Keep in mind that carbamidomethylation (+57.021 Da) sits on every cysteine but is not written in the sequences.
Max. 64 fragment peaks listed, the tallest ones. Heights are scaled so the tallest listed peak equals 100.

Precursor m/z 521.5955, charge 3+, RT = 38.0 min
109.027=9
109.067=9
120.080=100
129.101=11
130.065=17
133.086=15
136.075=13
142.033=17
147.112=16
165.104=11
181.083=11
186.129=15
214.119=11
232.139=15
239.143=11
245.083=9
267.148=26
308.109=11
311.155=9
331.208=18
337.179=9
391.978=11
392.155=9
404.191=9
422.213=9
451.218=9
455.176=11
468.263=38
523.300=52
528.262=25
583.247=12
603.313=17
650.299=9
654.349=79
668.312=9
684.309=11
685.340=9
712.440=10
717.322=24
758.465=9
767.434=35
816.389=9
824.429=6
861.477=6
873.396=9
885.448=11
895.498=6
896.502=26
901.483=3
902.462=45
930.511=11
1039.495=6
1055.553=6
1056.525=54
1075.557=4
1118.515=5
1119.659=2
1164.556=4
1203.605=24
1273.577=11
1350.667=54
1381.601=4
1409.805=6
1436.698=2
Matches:
1. GGVFFCQIWHVGR	99%
Mods: only the fixed ones | Formula: C73H103N21O16S | Monoisotopic mass: 1561.7612 Da | Error: +2.2 ppm | Matched intensity: 32% | Protein: 12-oxophytodienoate reductase 2-like (E6C27_scaffold485G00730, A0A5A7VPK0) | Protein's organism: Cucumis melo | Stretches of unproven order: G1-V3, G12-R13
Assignments: 120.080 [immonium F] | 214.119 [b3] | 232.139 [y2] | 331.208 [y3] | 455.176 [internal-FFC] | 468.263 [y4] | 528.262 [y8++] | 654.349 [y5] | 767.434 [y6] | 895.498 [y7]

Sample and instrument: The material is from Cucumis melo var. momordica. Sample conditions: material: phloem sap extracellular vesicles. Proteolysis: trypsin. For these measurements the instrument was TripleTOF 5600.